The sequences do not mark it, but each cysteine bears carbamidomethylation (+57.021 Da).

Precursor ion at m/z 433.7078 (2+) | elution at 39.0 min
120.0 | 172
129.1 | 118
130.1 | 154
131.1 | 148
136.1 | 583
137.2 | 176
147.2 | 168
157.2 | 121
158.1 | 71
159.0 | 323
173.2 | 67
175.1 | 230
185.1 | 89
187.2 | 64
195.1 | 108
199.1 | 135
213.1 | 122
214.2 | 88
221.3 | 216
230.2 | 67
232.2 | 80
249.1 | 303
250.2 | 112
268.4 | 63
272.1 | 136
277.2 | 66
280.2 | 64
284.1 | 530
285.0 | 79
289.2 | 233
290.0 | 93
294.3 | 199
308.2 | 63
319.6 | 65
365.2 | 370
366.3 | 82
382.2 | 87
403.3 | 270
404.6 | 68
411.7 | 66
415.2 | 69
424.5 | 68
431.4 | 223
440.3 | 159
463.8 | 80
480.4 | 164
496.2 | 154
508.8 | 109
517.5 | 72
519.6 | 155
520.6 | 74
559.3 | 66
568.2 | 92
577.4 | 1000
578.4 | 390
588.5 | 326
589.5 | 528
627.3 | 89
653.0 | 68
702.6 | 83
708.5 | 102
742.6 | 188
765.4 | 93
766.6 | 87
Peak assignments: {"147.2": "y1", "294.3": "y2", "365.2": "y3", "480.4": "y4", "577.4": "y5", "289.2": "y5++", "708.5": "y6", "765.4": "y7", "159.0": "b2", "277.2": "y2-NH3", "559.3": "y5-H2O", "272.1": "b3-H2O", "120.0": "imm F", "366.3": "y3 13C", "578.4": "y5 13C"}
Leading candidate: TGMPDAFK
ID confidence: 0.99
Modified residues: none; Molecular formula: C38H59N9O12S; Monoisotopic mass: 865.4004 Da; Mass error: +0.8 ppm; Backbone bonds with an ion: 7 of 7; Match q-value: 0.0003; From protein: Acetyl-coenzyme A carboxylase carboxyl transferase subunit beta (accD, A9VWE8); Location: 107-114; Protein's organism: Methylorubrum extorquens; Measured neutral mass: 865.401 Da; Order not fixed by the main ion series: none

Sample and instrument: Sample organism: Methylorubrum extorquens PA1. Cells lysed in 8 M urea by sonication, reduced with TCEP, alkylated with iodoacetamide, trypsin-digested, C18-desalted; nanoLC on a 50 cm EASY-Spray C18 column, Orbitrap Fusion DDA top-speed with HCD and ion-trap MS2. The proteins were cleaved with trypsin. Fragmentation by HCD; spectra measured on Orbitrap Fusion. MS2 resolution: low (0.5 m/z tolerance).